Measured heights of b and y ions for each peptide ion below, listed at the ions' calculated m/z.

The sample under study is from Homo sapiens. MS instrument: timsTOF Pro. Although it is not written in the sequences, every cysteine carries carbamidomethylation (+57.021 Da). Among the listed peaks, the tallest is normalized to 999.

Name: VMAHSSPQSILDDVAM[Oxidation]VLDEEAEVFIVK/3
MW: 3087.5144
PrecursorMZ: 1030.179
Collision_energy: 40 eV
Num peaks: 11
506.334 844 y4
605.402 545 y5
769.395 472 y13++
805.482 345 y7
849.895 999 b16++
899.429 890 b17++
955.971 636 b18++
1063.567 536 y9
1178.594 281 y10
1242.567 826 b23++
1495.230 481 y27++

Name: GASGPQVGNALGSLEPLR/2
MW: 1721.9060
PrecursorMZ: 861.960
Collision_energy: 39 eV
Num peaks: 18
288.203 768 y2
385.256 916 y3
498.231 786 b6
514.298 684 y4
597.299 980 b7
654.321 962 b8
714.414 999 y6
768.363 509 b9
771.436 379 y7
839.401 546 b10
884.520 83 y8
952.485 666 b11
955.557 314 y9
1009.506 472 b12
1069.600 389 y10
1126.621 444 y11
1209.622 611 b14
1225.690 731 y12

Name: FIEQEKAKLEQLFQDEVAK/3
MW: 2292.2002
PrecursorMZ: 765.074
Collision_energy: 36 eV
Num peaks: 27
446.261 706 y4
487.769 907 b8++
518.261 532 b4
539.282 504 y9++
561.288 651 y5
603.804 752 y10++
608.832 568 b10++
647.304 990 b5
672.862 706 b11++
689.346 192 y6
724.393 687 y12++
775.398 403 b6
823.959 641 y14++
836.415 788 y7
846.436 880 b7
924.481 394 b15++
949.499 614 y8
952.510 220 y16++
974.531 852 b8
989.002 532 b16++
1017.031 504 y17++
1038.536 999 b17++
1073.573 733 y18++
1074.055 403 b18++
1077.557 660 y9
1087.615 385 b9
1206.600 678 y10

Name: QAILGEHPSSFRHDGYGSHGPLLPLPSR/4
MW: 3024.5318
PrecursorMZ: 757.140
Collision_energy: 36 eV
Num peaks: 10
313.187 377 b3
359.204 744 y3
426.271 509 b4
569.341 999 y5
682.425 744 y6
795.509 584 y7
892.561 415 y8
949.583 405 y9
1167.579 594 b11
1272.130 509 y23++

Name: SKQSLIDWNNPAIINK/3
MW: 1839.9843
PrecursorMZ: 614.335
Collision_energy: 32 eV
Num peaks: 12
328.211 663 y6++
374.240 572 y3
431.225 926 b4
487.324 536 y4
544.309 999 b5
655.414 790 y6
657.393 663 b6
769.457 636 y7
772.420 890 b7
883.500 182 y8
958.499 854 b8
1186.585 872 b10

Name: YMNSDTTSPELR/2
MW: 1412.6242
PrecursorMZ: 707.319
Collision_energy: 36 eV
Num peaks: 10
409.154 685 b3
514.298 801 y4
601.330 616 y5
611.213 616 b5
702.378 743 y6
712.261 453 b6
803.426 546 y7
918.453 801 y8
1005.485 767 y9
1119.528 999 y10

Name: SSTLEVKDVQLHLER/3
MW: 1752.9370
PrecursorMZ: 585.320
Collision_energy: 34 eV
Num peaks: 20
277.656 999 y4++
417.246 446 y3
518.246 461 b5
544.285 938 b10++
554.305 999 y4
569.322 676 y9++
618.857 484 y10++
667.389 553 y5
683.378 630 y11++
739.920 876 y12++
790.444 653 y13++
795.447 192 y6
833.960 815 y14++
860.436 830 b8
894.516 453 y7
959.504 423 b9
1009.543 400 y8
1087.563 361 b10
1137.637 269 y9
1365.749 584 y11

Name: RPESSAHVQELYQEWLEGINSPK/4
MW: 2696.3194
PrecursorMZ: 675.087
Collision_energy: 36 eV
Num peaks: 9
244.166 292 y2
445.241 264 y4
561.270 853 b10++
615.346 573 y6
744.389 303 y7
763.373 999 b13++
765.364 746 b7
857.473 376 y8
992.491 219 b9

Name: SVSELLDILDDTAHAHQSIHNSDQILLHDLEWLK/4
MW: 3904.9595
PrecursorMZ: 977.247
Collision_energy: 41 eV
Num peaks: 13
403.182 700 b4
516.266 700 b5
629.350 258 b6
688.403 968 y5
744.377 814 b7
803.430 989 y6
857.461 494 b8
859.423 679 b16++
930.984 525 y15++
940.489 587 y7
1092.040 453 b20++
1199.119 463 y20++
1250.091 999 b23++

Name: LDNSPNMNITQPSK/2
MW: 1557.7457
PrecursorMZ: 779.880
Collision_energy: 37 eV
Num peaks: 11
331.198 694 y3
343.161 999 b3
430.193 842 b4
560.304 962 y5
787.431 398 y7
918.471 971 y8
1032.514 537 y9
1100.504 490 b10
1129.567 647 y10
1216.599 333 y11
1445.669 574 y13

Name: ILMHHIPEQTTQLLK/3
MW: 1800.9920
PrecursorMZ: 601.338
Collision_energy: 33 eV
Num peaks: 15
486.260 321 b8++
495.275 547 b4
501.340 999 y4
529.298 834 y9++
600.813 764 b10++
602.387 643 y5
632.334 556 b5
703.435 243 y6
745.418 695 b6
788.419 452 y13++
828.451 938 b14++
831.493 634 y7
844.961 478 y14++
960.536 573 y8
1057.589 764 y9

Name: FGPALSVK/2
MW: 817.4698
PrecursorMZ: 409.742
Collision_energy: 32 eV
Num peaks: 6
246.181 999 y2
333.213 418 y3
446.297 587 y4
517.334 424 y5
614.387 224 y6
671.409 375 y7

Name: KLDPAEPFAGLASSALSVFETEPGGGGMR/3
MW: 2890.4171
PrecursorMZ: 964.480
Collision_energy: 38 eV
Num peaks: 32
363.181 290 y3
477.224 294 y5
525.303 256 b5
534.245 309 y6
569.253 574 y11++
570.308 483 b11++
605.827 415 b12++
631.298 999 y7
649.343 367 b13++
654.346 439 b6
692.859 449 b14++
728.378 400 b15++
751.398 328 b7
760.341 386 y8
784.920 386 b16++
828.436 236 b17++
861.388 376 y9
877.970 261 b18++
898.467 319 b8
951.504 434 b19++
969.504 323 b9
990.431 294 y10
1016.025 348 b20++
1026.526 179 b10
1131.070 319 b22++
1137.499 241 y11
1139.609 386 b11
1236.568 87 y12
1323.600 449 y13
1436.684 222 y14
1455.748 275 b15
1568.832 145 b16

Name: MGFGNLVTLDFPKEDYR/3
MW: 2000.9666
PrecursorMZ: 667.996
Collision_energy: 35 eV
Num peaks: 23
338.182 429 y2
453.209 534 y3
477.738 392 y7++
507.202 204 b5
535.251 774 y8++
582.252 534 y4
591.793 366 y9++
620.286 366 b6
642.317 439 y10++
691.851 680 y11++
710.347 366 y5
719.354 507 b7
748.393 382 y12++
805.415 220 y13++
807.400 382 y6
833.925 999 y14++
935.970 288 y16++
954.468 356 y7
1048.513 110 b10
1069.495 277 y8
1283.627 350 y10
1382.695 288 y11
1666.844 47 y14